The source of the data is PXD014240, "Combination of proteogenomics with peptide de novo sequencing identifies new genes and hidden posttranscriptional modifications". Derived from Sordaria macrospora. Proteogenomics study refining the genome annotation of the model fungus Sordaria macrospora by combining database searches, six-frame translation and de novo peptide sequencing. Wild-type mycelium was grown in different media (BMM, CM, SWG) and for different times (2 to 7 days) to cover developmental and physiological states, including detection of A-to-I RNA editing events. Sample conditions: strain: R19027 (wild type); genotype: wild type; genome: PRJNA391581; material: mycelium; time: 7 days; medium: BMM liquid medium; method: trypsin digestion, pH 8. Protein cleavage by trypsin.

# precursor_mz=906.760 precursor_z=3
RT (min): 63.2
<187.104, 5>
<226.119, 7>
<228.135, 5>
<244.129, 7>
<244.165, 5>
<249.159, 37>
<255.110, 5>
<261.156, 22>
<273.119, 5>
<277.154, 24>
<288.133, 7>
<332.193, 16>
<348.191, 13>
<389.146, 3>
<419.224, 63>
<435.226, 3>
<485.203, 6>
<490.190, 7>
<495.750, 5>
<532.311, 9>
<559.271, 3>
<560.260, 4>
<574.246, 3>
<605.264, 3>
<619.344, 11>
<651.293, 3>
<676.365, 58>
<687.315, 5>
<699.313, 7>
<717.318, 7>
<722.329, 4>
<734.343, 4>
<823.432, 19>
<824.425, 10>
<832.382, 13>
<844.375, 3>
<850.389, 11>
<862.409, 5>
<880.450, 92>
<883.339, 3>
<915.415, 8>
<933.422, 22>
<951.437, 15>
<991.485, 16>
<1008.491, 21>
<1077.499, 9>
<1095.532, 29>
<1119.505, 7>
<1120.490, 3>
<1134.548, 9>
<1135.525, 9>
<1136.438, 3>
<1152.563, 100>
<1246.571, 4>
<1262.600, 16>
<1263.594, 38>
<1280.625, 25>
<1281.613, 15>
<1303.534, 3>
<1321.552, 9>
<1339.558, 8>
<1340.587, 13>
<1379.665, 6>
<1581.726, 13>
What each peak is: {"y2": 261.16, "y3": 332.19, "y4": 419.22, "y5": 532.31, "y6": 619.34, "y7": 676.37, "y8": 823.43, "y9": 880.45, "y10": 1008.49, "y11": 1095.53, "y12": 1152.56, "y13": 1280.63, "y14": 1379.67, "y16": 1581.73, "b2": 277.15, "b3": 348.19, "b4": 435.23, "b6": 651.29, "b7": 722.33, "b9": 850.39, "b10": 951.44, "b13": 1339.56, "y2-NH3": 244.13, "y10-NH3": 991.49, "y10-H2O²⁺": 495.75, "y12-H2O": 1134.55, "y12-NH3": 1135.53, "y13-H2O": 1262.60, "y13-NH3": 1263.59, "b9-H2O": 832.38, "b10-H2O": 933.42, "b11-H2O": 1119.51, "b13-H2O": 1321.55, "a2": 249.16, "int. VQ": 228.14, "int. QGS-H2O": 255.11, "int. QGS": 273.12, "int. TW": 288.13, "int. WSD": 389.15, "int. TWSD": 490.19}
Best match: LYASTDAGATWSDVQGSQGFGSISANK
Conf.: confident
PTMs: none
Theoretical neutral mass: 2717.2569 Da
Share of listed intensity explained: 85%
Cleavages seen: 21 of 26
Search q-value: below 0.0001
Order taken from the database: L1-Y2, T5-D6, G8-A9, S12-D13, N26-K27